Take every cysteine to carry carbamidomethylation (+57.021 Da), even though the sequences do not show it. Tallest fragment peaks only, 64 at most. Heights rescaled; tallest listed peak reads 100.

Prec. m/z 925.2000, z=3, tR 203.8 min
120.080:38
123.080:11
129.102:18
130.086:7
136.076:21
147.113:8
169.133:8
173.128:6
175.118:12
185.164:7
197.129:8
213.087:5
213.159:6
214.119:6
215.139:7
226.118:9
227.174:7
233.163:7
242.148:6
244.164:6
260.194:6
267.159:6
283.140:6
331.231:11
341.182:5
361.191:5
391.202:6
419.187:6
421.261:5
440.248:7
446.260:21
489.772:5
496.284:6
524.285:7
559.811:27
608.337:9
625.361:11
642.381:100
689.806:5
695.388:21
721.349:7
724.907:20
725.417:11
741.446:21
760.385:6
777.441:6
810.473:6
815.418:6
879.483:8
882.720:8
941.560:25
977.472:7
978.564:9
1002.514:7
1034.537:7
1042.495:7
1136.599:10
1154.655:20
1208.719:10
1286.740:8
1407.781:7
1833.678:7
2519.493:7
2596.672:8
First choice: PAPQTLTGLVSALTGLVNVSLVPVN[+0.9840]ALK [0.90]
Modified residues: deamidation on N25
Formula: C126H217N31O38
Intensity explained: 41%
Protein match: Msx2-interacting protein (SPEN, Q96T58)
Observed mass: 2772.578 Da
Order taken from the database: P1-L6, T7-L9, S11-G15, L16-V17, N18-V19, S20-L21, P23-V24
Marked peaks:
- y6+, 642.381
- y9+, 941.560
- y4+, 446.260
- y7+, 741.446
- y11+, 1154.655
- y1-H2O+, 129.102
- y3+, 331.231
- y6-NH3+, 625.361
- b10+, 978.564
- b6+, 608.337
- y1+, 147.113
- b9+, 879.483
- b15+, 1407.781
- int PQTL, 440.248
- y1-NH3+, 130.086
- y2+, 260.194
- y16-H2O++, 810.473

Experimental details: Derived from Homo sapiens. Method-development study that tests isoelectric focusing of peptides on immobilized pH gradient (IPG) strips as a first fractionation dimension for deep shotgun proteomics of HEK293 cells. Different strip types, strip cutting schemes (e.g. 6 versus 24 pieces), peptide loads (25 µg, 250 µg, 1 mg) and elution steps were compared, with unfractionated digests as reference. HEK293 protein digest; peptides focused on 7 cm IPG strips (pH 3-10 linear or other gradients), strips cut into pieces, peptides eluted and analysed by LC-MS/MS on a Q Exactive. Digested with trypsin. MS/MS fragmentation: HCD.